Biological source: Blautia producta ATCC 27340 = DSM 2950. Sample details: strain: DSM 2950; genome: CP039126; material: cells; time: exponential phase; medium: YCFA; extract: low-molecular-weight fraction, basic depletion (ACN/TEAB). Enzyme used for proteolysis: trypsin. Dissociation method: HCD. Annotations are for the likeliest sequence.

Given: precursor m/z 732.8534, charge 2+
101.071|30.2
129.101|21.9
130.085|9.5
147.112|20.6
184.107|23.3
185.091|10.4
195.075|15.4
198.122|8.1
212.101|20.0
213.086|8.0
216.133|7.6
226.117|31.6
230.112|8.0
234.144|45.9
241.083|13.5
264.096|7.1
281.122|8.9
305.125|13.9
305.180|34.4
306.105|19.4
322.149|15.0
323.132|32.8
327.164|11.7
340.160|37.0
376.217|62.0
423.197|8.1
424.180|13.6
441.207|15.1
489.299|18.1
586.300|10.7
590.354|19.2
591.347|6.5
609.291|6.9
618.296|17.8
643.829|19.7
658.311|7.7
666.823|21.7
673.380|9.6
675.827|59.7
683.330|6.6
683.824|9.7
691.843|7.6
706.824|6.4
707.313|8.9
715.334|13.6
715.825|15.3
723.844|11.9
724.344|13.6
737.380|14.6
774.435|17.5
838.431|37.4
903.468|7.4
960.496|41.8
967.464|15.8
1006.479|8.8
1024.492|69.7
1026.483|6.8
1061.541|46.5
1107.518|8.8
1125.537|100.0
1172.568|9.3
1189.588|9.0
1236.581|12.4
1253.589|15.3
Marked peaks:
ion	m/z
y1	147.112
y2	234.144
y3	305.180
y4	376.217
y5	489.299
y7	737.380
y8	838.431
y9	967.464
y10	1024.492
y11	1125.537
y12	1253.589
y13++	675.827
b2	212.101
b3	340.160
b4	441.207
y1-H2O	129.101
y1-NH3	130.085
y2-H2O	216.133
y7-CH4SO	673.380
y8-CH4SO	774.435
y9-CH4SO	903.468
y10-CH4SO	960.496
y10-H2O	1006.479
y11-CH4SO	1061.541
y11-H2O	1107.518
y12-H2O++	618.296
y13-CH4SO++	643.829
y13-H2O++	666.823
b2-NH3	195.075
b3-H2O	322.149
b3-NH3	323.132
b4-H2O	423.197
b4-NH3	424.180
a2	184.107
p-H2O++	723.844
internal-PQ-CO	198.122
internal-PQ	226.117
internal-QT	230.112
internal-PQT	327.164
immonium Q	101.071
p-H2O++ isotope	724.344
Best hit: NPQTGETM[+15.9949]TIAASK
Probability: 99%
Modified residues: oxidation on M8
Formula: C59H101N17O24S
Error: -0.2 ppm
Share of listed intensity explained: 81%
Cleavages seen: 12 of 13
Source protein: HU family DNA-binding protein (GXM18_22690, A0ABX6JHC0)
Protein's organism: Blautia producta
Measured neutral mass: 1463.692 Da
Order not shown by the fragments: M8-T9